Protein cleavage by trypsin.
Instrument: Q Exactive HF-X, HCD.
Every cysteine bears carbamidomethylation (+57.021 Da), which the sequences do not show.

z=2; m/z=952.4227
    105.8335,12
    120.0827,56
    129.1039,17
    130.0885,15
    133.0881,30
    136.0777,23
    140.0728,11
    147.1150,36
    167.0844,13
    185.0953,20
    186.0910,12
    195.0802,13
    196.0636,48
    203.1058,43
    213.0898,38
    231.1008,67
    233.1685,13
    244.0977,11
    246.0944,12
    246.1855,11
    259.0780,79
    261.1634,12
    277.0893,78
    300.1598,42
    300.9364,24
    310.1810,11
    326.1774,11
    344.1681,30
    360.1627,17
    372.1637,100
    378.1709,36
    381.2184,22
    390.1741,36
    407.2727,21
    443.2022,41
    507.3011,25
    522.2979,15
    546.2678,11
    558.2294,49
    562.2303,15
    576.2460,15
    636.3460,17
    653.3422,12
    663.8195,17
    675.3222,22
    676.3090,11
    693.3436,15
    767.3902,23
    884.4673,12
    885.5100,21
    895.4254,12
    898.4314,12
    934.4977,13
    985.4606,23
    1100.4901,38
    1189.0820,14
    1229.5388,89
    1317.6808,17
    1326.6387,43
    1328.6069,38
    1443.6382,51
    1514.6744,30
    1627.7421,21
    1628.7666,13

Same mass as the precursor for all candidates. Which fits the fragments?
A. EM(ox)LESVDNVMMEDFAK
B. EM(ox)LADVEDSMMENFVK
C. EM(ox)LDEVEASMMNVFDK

B, that is, EM(ox)LADVEDSMMENFVK. Matched ions (b and y): 5 for A, 14 for B and 5 for C.

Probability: 99%
Annotation: 120.0827 = F immonium, 129.1039 = y1-18, 130.0885 = y1-17, 147.1150 = y1, 213.0898 = b2-64, 244.0977 = EN internal, 246.1855 = y2, 259.0780 = b2-18, 277.0893 = b2, 300.1598 = LAD internal, 326.1774 = b3-64, 372.1637 = b3-18, 390.1741 = b3, 443.2022 = b4-18, 507.3011 = y4, 558.2294 = b5-18, 576.2460 = b5, 636.3460 = y5, 767.3902 = y6, 898.4314 = y7, 985.4606 = y8, 1100.4901 = y9, 1229.5388 = y10, 1328.6069 = y11, 1443.6382 = y12, 1514.6744 = y13